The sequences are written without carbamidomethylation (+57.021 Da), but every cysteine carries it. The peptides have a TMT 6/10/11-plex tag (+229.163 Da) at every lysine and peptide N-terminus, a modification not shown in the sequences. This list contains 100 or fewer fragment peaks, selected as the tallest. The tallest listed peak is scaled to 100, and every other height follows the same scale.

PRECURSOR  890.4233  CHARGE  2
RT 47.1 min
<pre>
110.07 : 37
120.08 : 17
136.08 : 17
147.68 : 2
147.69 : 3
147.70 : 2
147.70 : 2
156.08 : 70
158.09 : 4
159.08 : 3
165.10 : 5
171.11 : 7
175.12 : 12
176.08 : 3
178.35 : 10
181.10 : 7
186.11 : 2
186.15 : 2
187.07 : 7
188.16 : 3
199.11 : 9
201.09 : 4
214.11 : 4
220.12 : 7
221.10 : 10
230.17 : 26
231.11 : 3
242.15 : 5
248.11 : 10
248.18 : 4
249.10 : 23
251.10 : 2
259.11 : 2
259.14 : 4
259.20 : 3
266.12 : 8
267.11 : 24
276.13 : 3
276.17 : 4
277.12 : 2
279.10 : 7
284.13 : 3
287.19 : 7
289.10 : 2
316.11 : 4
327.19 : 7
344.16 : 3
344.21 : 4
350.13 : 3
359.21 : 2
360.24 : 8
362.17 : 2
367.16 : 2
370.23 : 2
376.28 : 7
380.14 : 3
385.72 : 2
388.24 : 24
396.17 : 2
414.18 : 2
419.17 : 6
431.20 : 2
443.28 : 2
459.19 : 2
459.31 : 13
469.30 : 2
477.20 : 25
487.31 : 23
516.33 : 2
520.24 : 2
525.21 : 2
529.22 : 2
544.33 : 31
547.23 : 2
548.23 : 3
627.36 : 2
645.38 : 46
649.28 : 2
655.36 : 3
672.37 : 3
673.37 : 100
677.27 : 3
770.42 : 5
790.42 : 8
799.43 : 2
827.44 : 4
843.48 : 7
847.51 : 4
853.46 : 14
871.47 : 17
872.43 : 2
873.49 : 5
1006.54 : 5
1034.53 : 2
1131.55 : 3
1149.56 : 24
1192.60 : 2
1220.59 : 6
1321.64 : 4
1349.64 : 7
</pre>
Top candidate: GTVGEPTYDAEFQH [very high]
Modified residues: only the fixed ones
Theoretical neutral mass: 1778.8314 Da
Error: +0.3 ppm
Bonds covered: 13 of 13
Measured neutral mass: 1778.832 Da
Peaks accounted for: [(156.08, "y(1) +H"), (284.13, "y(2) +Q"), (431.20, "y(3) +F"), (287.19, "b(1) +G"), (388.24, "b(2) +T"), (487.31, "b(3) +V"), (544.33, "b(4) +G"), (673.37, "b(5) +E"), (770.42, "b(6) +P"), (871.47, "b(7) +T"), (1034.53, "b(8) +Y"), (1149.56, "b(9) +D"), (1220.59, "b(10) +A"), (1349.64, "b(11) +E"), (266.12, "y(2)-H2O"), (267.11, "y(2)-NH3"), (414.18, "y(3)-NH3"), (370.23, "b(2)-H2O"), (469.30, "b(3)-H2O"), (655.36, "b(5)-H2O"), (853.46, "b(7)-H2O"), (1131.55, "b(9)-H2O"), (259.20, "a(1)"), (360.24, "a(2)"), (459.31, "a(3)"), (516.33, "a(4)"), (645.38, "a(5)"), (843.48, "a(7)"), (1006.54, "a(8)"), (1192.60, "a(10)"), (1321.64, "a(11)"), (159.08, "int. GE-CO"), (171.11, "int. PT-CO"), (181.10, "int. PT-H2O"), (187.07, "int. GE"), (199.11, "int. PT"), (201.09, "int. AE"), (251.10, "int. YD-CO"), (259.11, "int. EF-H2O"), (276.13, "int. FQ"), (277.12, "int. EF"), (279.10, "int. YD"), (316.11, "int. DAE"), (344.16, "int. PTY-H2O"), (350.13, "int. YDA"), (362.17, "int. PTY"), (380.14, "int. TYD"), (477.20, "int. PTYD"), (548.23, "int. PTYDA"), (677.27, "int. PTYDAE"), (110.07, "imm(H)"), (120.08, "imm(F)"), (136.08, "imm(Y)"), (230.17, "intact tag")]

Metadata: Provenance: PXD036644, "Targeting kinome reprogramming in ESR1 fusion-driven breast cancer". Species in the dataset: Homo sapiens and Mus musculus. Recorded for this sample: material: patient-derived xenograft tumor; clinical group: ER-positive breast cancer; fraction: 05. The digest was prepared with trypsin. The instrument was LTQ Orbitrap, and the fragmentation method was HCD.